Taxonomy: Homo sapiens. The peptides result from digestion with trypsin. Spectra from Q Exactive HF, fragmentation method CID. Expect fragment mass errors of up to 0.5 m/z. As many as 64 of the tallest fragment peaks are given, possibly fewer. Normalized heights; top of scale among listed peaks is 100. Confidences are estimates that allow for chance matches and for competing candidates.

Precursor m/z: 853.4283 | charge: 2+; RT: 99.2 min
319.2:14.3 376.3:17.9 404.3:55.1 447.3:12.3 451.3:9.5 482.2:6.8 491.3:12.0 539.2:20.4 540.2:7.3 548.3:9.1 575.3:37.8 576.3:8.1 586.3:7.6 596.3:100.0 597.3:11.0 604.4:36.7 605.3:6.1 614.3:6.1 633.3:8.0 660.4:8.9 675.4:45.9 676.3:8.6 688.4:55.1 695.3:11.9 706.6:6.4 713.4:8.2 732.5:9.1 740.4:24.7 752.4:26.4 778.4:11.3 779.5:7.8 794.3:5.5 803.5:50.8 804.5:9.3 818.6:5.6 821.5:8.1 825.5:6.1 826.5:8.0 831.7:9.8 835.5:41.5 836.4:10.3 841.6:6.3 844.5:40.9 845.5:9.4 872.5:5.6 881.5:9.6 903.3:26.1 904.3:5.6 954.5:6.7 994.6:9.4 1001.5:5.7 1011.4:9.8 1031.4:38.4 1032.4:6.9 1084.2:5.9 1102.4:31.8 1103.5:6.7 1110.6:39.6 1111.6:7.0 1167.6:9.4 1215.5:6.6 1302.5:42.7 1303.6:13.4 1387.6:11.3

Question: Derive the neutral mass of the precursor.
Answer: 1704.842 Da, obtained as 2 × (m/z − 1.00728).

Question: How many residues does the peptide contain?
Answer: A total of 15 residues.

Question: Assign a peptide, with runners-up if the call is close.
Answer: [TMTpro]-VSLAGAC[Trioxidation]GVGGYGSR - 0.90

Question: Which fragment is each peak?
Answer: 596.3 y6; 404.3 b1; 803.5 b6; 675.4 b4; 1302.5 y14; 844.5 precursor-H2O²⁺; 1110.6 b9; 1031.4 y11; 604.4 b3; 1102.4 y12; 752.4 y8; 903.3 y9; 539.2 y5; 376.3 a1; 319.2 y3; 1303.6 y14 13C; 491.3 b2; 695.3 y7; 1387.6 b12; 597.3 y6 13C; 1011.4 b8; 1167.6 b10; 804.5 b6 13C; 732.5 b5; 676.3 b4 13C; 586.3 b3-H2O; 540.2 y5 13C; 1111.6 b9 13C; 1032.4 y11 13C; 482.2 y4; 954.5 b7; 1103.5 y12 13C; 1215.5 y13; 605.3 b3 13C; 904.3 y9 13C

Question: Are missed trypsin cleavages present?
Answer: Missed sites: 0.

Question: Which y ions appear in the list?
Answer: y3, y4, y5, y6, y7, y8, y9, y11, y12, y13 and y14.

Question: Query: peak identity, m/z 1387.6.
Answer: m/z 1387.6 represents b12, namely the first 12 residues (VSLAGACGVGGY), charge 1+.

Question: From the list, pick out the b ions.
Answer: b1, b2, b3, b4, b5, b6, b7, b8, b9, b10 and b12.